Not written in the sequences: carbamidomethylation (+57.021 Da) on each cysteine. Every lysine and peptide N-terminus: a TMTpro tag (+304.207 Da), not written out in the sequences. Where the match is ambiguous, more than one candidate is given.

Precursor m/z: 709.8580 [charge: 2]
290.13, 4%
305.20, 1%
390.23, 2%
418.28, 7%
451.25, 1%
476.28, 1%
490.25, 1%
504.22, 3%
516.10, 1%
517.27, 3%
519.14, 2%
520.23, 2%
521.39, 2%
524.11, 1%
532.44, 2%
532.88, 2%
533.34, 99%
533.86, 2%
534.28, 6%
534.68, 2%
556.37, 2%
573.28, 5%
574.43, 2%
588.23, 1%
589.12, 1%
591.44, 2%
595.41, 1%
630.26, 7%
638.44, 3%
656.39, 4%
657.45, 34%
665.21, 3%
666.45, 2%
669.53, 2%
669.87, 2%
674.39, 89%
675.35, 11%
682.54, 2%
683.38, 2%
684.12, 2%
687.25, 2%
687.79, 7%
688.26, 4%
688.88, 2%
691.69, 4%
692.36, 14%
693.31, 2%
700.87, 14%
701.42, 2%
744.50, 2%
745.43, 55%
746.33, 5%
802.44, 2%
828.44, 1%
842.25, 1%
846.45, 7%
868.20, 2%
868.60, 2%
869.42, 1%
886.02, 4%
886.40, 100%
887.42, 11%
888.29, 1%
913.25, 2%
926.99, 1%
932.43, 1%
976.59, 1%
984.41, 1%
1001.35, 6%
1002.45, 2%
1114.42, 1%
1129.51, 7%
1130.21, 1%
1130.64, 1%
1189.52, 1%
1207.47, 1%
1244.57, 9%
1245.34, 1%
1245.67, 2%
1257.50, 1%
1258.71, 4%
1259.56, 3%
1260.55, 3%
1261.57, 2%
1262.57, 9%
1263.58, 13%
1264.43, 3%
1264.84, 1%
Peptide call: LDPDTPGEDR
Chance of being right: 0.99
Modifications: only the fixed ones
Calculated monoisotopic mass: 1417.7010 Da
Mass error: +0.3 ppm
Matched intensity: 68%
Protein: Beta-lactamase (KY5_5681c, A0A291QG68)
Protein's organism: Streptomyces formicae
Residues whose order the peaks leave open: P6-E8
Peak labels: 290.13 = y2 | 390.23 = a1 | 418.28 = b1 | 533.34 = b2 | 573.28 = y5 | 574.43 = y5 isotope | 630.26 = b3 | 674.39 = y6 | 675.35 = y6 isotope | 700.87 = precursor-H2O 2+ | 745.43 = b4 | 746.33 = b4 isotope | 846.45 = b5 | 886.40 = y8 | 887.42 = y8 isotope | 1001.35 = y9 | 1002.45 = y9 isotope | 1129.51 = b8 | 1244.57 = b9

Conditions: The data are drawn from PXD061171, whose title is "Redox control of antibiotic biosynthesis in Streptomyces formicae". Sample origin: Streptomyces formicae. Experimental condition: material: whole-cell biomass; medium: SFM agar; time: 5 days growth. enzyme=trypsin. The instrument in this experiment was Orbitrap Eclipse; ions were fragmented by CID. Fragment m/z values are accurate only to about 0.5.